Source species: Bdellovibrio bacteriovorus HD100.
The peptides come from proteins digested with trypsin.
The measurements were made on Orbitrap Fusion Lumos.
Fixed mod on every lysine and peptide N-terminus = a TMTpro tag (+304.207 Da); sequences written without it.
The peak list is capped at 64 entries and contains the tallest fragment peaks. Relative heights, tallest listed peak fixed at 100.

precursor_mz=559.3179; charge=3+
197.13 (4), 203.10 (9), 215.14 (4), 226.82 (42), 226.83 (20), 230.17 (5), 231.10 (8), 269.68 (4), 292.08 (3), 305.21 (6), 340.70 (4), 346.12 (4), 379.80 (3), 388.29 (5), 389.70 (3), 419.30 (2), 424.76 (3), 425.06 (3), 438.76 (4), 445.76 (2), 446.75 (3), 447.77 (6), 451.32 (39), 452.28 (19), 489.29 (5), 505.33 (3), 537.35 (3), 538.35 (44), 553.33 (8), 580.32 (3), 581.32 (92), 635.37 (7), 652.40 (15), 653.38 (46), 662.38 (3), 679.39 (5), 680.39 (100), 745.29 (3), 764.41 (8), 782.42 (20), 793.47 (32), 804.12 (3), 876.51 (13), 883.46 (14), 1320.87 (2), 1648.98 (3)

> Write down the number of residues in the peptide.
Its length is 9 residues.

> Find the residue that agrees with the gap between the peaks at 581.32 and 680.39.
The difference is 99.07, which corresponds to valine (V), residue mass 99.07.

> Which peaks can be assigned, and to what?
680.39 [b3], 581.32 [b2], 653.38 [y3], 538.35 [y2], 451.32 [y1], 793.47 [b4], 782.42 [y4], 452.28 [b1], 652.40 [a3], 883.46 [y5], 876.51 [b5-H2O], 203.10 [internal TE-CO], 231.10 [internal TE], 764.41 [y4-H2O], 553.33 [a2], 635.37 [y3-H2O], 305.21 [tag ion], 215.14 [internal LT], 346.12 [internal TED], 269.68 [y2++], 197.13 [internal LT-H2O], 662.38 [b3-H2O]

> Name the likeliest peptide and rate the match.
1) FEVLTEDSK | 99%

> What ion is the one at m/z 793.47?
For m/z 793.47, the assignment is b4: the first 4 residues (FEVL), charge 1+.

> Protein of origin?
Ribosomal RNA small subunit methyltransferase E (Bd3271, Q6MI96), residues 38 to 46.

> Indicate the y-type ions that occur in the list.
y1, y2, y3, y4 and y5.

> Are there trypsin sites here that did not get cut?
Count: 0.